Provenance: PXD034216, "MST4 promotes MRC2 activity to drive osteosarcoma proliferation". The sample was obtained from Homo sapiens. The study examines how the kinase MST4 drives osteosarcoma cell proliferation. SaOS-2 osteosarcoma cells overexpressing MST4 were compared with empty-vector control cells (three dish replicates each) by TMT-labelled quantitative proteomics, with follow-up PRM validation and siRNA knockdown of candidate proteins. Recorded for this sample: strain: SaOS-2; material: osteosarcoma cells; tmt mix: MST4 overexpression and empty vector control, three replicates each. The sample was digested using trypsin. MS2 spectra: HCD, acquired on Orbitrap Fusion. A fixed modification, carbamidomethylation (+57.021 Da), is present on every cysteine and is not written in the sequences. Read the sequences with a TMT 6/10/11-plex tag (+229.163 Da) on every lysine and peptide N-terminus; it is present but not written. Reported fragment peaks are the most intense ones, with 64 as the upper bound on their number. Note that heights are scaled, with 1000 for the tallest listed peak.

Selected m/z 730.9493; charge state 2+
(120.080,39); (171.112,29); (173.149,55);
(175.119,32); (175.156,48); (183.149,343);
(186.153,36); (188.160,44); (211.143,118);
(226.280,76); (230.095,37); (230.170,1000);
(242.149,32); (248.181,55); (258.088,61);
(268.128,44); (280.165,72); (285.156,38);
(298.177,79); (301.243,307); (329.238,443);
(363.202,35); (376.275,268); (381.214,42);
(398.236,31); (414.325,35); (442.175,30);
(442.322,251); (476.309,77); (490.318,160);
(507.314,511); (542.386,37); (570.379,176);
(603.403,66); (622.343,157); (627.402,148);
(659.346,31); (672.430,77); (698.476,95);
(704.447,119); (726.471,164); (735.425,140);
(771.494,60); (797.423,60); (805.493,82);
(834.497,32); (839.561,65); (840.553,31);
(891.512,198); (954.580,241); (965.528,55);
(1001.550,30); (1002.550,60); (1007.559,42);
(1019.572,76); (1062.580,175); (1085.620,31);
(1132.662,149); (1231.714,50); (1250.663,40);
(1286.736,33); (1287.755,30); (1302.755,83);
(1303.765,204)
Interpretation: VLQGVIDMK - 99%
Modifications: only the fixed ones
Elemental formula: C60[13C]8H119N13[15N]2O17S
Monoisotopic mass: 1459.8838 Da
Precursor mass error: +0.2 ppm
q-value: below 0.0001
Observed mass: 1459.884 Da
Explained peaks: cleaved tag at 230.170, internal LQ at 242.149, internal QGV at 285.156, a1 at 301.243, b1 at 329.238, y1 at 376.275, internal LQGV at 398.236, a2 at 414.325, b2 at 442.322, y2 at 507.314, a3 at 542.386, b3 at 570.379, y3 at 622.343, b4 at 627.402, a5 at 698.476, b5 at 726.471, y4 at 735.425, y5 at 834.497, b6 at 839.561, y6 at 891.512, b7 at 954.580, y7-NH3 at 1002.550, y7 at 1019.572, b8 at 1085.620, y8 at 1132.662